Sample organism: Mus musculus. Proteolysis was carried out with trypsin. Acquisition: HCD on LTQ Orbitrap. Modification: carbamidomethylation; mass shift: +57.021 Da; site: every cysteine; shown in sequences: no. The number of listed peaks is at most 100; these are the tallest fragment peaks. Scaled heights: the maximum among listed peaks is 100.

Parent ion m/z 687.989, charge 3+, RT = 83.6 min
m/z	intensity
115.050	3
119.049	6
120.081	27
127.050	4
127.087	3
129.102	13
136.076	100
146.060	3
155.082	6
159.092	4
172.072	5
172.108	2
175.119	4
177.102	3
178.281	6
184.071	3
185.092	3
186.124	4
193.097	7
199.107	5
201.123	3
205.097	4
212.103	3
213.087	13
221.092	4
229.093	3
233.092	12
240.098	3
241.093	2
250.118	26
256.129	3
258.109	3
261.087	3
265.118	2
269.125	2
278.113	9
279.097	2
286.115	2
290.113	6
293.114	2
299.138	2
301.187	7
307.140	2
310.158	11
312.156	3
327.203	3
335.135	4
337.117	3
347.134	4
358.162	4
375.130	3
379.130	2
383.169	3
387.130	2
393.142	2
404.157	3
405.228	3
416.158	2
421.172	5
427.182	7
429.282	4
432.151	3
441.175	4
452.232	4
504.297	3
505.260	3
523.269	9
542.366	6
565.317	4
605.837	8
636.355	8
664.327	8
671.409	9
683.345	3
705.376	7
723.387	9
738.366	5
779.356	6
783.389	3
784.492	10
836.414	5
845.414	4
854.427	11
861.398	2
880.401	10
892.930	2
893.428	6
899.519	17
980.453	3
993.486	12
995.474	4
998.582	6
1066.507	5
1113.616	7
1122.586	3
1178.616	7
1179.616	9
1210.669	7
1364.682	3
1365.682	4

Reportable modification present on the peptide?
No modification to report.

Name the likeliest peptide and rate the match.
1) NYYEQWGKLTDCVVMR (0.99)

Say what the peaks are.
136.076 Y immonium, 159.092 W immonium, 175.119 y1, 250.118 a2, 261.087 b2-NH3, 278.113 b2, 405.228 y3, 421.172 internal YEQ, 441.175 b3, 504.297 y4, 664.327 y5, 738.366 y12-NH3^2, 779.356 y6, 880.401 y7, 892.930 y14^2, 993.486 y8, 1364.682 y11, 1365.682 y11 M+1

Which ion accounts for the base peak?
m/z 136.076 is Y immonium: the immonium ion of tyrosine.

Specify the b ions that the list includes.
b2 and b3.

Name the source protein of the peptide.
Heterogeneous nuclear ribonucleoproteins A2/B1 (Hnrnpa2b1, O88569), residues 39 to 54.